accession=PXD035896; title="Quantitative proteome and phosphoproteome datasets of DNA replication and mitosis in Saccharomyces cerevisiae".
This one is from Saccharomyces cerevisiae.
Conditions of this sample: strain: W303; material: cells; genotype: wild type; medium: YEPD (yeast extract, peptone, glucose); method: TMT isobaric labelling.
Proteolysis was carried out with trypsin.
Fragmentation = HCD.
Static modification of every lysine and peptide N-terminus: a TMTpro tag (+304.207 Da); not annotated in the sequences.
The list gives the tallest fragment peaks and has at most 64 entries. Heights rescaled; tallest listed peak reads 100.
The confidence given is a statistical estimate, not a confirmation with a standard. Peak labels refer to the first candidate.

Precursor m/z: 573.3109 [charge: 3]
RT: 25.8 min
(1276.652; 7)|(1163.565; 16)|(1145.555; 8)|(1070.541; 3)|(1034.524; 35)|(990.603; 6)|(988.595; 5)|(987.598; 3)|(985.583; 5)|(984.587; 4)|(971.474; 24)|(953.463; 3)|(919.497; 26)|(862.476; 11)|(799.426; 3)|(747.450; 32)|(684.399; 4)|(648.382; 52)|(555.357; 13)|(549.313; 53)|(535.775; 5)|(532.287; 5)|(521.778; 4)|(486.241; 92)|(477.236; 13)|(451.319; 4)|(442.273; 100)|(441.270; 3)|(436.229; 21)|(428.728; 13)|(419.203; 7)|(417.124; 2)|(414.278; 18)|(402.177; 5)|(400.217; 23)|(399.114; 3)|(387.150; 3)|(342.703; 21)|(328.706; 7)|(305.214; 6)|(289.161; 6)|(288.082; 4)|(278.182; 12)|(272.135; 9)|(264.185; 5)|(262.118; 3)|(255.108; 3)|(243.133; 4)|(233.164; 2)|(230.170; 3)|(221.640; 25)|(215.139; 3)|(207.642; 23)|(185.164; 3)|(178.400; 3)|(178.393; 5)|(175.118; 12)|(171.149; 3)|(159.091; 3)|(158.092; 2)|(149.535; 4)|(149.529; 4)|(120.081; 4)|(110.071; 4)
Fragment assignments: imm H 110.07 | imm F 120.08 | y1-17 158.09 | y1 175.12 | int LE-28 215.14 | b1^2 221.64 | int LE 243.13 | int FN 262.12 | y2-17 272.14 | b2^2 278.18 | int DGD 288.08 | y2 289.16 | tag ion 305.21 | b3^2 342.70 | int DGDV 387.15 | b4^2 400.22 | a1 414.28 | int EDGD 417.12 | y3-17 419.20 | b5^2 428.73 | y3 436.23 | b1 442.27 | b6-18^2 477.24 | b6^2 486.24 | y4-17 532.29 | b7^2 535.78 | y4 549.31 | b2 555.36 | y5 648.38 | b3 684.40 | y6 747.45 | b4 799.43 | y7 862.48 | y8 919.50 | b6-18 953.46 | b6 971.47 | y9 1034.52 | b7 1070.54 | y10-18 1145.56 | y10 1163.57 | y11 1276.65
Candidate peptides:
#1 HLEDGDVVLFNR, near certain
PTMs: only the fixed ones
Elemental formula: C70[13C]7H121N19[15N]2O23
Precursor mass error: -0.6 ppm
Share of listed intensity explained: 87%
Order taken from the database: none